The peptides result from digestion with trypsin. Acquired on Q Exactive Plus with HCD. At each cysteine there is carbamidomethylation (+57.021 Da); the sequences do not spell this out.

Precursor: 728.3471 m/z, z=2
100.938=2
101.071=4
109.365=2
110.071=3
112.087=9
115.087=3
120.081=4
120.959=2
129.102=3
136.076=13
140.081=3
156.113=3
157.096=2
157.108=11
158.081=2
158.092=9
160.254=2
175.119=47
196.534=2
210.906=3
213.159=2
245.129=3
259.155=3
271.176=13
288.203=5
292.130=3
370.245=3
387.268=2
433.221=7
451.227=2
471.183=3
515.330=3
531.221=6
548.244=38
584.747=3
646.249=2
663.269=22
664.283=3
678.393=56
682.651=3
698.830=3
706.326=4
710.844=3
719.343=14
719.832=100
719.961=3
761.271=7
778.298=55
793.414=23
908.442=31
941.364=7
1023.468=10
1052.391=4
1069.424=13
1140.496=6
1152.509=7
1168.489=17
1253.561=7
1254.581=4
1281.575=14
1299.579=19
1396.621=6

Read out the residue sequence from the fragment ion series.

Precursor m/z = 728.3471, charge = 2+, neutral mass = 1454.680 Da.

y series, read from the C-terminus, beginning at water plus a proton (19.018):
y1 175.119: +156.101 = R
y2 288.203: +113.084 = L/I
y3 387.268: +99.065 = V
y4 515.330: +128.062 = Q
y5 678.393: +163.063 = Y
y6 793.414: +115.021 = D
y7 908.442: +115.028 = D
y8 1023.468: +115.026 = D
y9 1152.509: +129.041 = E
y10 1299.579: +147.070 = F
Step from the final y ion to the whole peptide (MH+): 156.11 = R

From the N-terminus, the b series, with one proton (1.007) as its origin:
b(n) 433.221: +432.214 = an unresolved gap
b(n) 548.244: +115.023 = D
b(n) 663.269: +115.025 = D
b(n) 778.298: +115.029 = D
b(n) 941.364: +163.066 = Y
b(n) 1069.424: +128.060 = Q
b(n) 1168.489: +99.065 = V
b(n) 1281.575: +113.086 = L/I
From the end of the b ladder to the whole peptide (MH+, less water): 156.10 = R

RFEDDDYQVLR matches; calculated mass 1454.679 Da. The steps do not tell L from I, so the letters chosen there are not shown by the ladders.

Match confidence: near certain
Explained peaks: 101.071 Imm-Q, 112.087 Imm-R-NH3, 120.081 Imm-F, 136.076 Imm-Y, 157.108 y1-H2O, 158.092 y1-NH3, 175.119 y1, 213.159 VL internal, 271.176 y2-NH3, 288.203 y2, 292.130 YQ internal, 370.245 y3-NH3, 387.268 y3, 433.221 b3, 471.183 b7²⁺, 515.330 y4, 531.221 b4-NH3, 548.244 b4, 584.747 b9²⁺, 646.249 b5-NH3, 663.269 b5, 678.393 y5, 719.343 precursor-H2O²⁺, 719.832 precursor-NH3²⁺, 761.271 b6-NH3, 778.298 b6, 793.414 y6, 908.442 y7, 941.364 b7, 1023.468 y8, 1052.391 b8-NH3, 1069.424 b8, 1140.496 a9, 1152.509 y9, 1168.489 b9, 1281.575 b10, 1299.579 y10